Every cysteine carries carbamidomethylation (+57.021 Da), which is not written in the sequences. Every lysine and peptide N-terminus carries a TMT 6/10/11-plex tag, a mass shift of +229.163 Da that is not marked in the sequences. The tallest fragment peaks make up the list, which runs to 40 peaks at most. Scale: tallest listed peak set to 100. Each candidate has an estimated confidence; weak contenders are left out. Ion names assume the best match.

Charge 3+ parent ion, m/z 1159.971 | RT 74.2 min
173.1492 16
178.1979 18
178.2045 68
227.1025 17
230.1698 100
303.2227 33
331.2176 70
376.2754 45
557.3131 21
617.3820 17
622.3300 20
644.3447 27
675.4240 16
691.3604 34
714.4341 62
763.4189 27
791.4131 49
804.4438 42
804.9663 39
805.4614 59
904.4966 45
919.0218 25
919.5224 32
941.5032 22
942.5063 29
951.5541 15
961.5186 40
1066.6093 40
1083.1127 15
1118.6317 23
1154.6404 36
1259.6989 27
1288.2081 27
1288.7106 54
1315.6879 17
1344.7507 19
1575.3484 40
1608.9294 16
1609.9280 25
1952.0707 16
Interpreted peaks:
ion	m/z
y1 +K	376.2754
y4 +PGS	617.3820
y5 +P	714.4341
y9	1066.6093
y14	1608.9294
y14(2+)	804.9663
y16(2+) +LD	919.0218
y17 +D	1952.0707
b1 +T	331.2176
b3 +PE	557.3131
b4 +S	644.3447
b5 +F	791.4131
b6 +L	904.4966
b7 +G	961.5186
y8-H2O	951.5541
a1	303.2227
a5	763.4189
internal-PE	227.1025
intact tag	230.1698
y14(2+)+i	805.4614
y16(2+)+i	919.5224
y14+i	1609.9280
Peptide: TPESFLGPNAALVDLDSLVSRPGPTPPGSK, probability 0.90
Modified residues: only the fixed ones | Calculated monoisotopic mass: 3476.8921 Da | Intensity explained: 61% | Bond coverage: 13 of 29 | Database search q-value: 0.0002 | Observed mass: 3476.891 Da | Order taken from the database: P2-E3, P8-V13, L15-D16, S17-R21, P22-T25, P27-S29

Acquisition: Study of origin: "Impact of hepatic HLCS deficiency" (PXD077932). Organism(s): Mus musculus. Experimental condition: run type: fraction series; material: liver; genotype: Hlcs floxed; time: 24 h fasted; tmt mix: eGFP-injected control and iCre-injected Hlcs liver knockout; fraction: 10. The protease used was trypsin. The measurements used Orbitrap Fusion Lumos as the mass spectrometer and HCD for fragmentation.